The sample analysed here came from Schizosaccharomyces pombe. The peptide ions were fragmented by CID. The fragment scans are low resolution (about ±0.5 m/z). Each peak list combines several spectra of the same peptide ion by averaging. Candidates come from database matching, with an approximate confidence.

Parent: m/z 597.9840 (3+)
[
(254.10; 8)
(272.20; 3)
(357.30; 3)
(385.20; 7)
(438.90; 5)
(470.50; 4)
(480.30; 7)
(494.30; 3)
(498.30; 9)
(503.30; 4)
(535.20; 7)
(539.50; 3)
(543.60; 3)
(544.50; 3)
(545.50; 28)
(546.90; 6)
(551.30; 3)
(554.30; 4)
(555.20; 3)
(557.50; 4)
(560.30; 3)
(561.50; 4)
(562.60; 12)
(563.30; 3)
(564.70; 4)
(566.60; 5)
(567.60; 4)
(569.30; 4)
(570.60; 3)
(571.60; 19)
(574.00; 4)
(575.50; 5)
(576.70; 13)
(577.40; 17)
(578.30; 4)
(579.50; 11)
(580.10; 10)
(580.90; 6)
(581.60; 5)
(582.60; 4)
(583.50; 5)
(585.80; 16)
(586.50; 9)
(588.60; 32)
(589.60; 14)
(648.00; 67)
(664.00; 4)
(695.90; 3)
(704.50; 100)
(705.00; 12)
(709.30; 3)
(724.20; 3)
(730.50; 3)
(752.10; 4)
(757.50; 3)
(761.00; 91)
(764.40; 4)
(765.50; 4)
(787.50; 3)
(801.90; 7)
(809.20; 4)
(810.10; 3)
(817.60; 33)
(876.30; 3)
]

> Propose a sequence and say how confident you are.
GTIILSDSEPKEDFIK, high, 99%

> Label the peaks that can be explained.
704.50 y12 2+, 761.00 y13 2+, 648.00 y11 2+, 817.60 y14 2+, 545.50 y14 3+, 571.60 b11 2+, 498.30 b5, 272.20 b3, 787.50 b8

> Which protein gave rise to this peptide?
Curved DNA-binding protein (cdb4, Q09184), residues 331 to 346.

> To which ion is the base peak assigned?
The signal at m/z 704.50 corresponds to y12 2+, namely the last 12 residues (LSDSEPKEDFIK), charge 2+.

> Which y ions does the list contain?
y11, y12, y13 and y14.